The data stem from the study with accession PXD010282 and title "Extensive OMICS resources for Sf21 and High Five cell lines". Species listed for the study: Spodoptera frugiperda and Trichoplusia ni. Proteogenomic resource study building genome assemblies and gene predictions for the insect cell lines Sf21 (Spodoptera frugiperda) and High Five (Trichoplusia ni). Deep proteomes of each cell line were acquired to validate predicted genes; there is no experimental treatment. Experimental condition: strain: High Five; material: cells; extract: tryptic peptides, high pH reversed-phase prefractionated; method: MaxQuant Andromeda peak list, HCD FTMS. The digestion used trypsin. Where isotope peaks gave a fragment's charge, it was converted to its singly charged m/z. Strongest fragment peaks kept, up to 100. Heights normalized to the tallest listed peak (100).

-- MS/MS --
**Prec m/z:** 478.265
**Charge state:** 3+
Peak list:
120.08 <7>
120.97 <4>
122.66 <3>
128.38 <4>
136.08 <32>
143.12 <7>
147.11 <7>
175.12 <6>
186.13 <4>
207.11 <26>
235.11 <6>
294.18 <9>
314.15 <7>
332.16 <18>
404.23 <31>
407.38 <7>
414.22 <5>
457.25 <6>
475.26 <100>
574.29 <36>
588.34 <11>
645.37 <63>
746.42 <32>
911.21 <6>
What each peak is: 175.12 (y1); 404.23 (y3); 475.26 (y4); 588.34 (y5); 645.37 (y6); 746.42 (y7); 332.16 (b3); 574.29 (b5); 457.25 (y4-H2O); 314.15 (b3-H2O); 207.11 (int(SF-CO)); 235.11 (int(SF)); 120.08 (immonium F)
Hits:
1. PSFLEITGIATQR: 99%
Modified residues: none; Molecular formula: C64H105N17O20; Theoretical neutral mass: 1431.7722 Da; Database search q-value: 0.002; Taxon: Trichoplusia ni; Measured neutral mass: 1431.773 Da; Residues whose order the peaks leave open: P1-F3, L4-E5, T11-Q12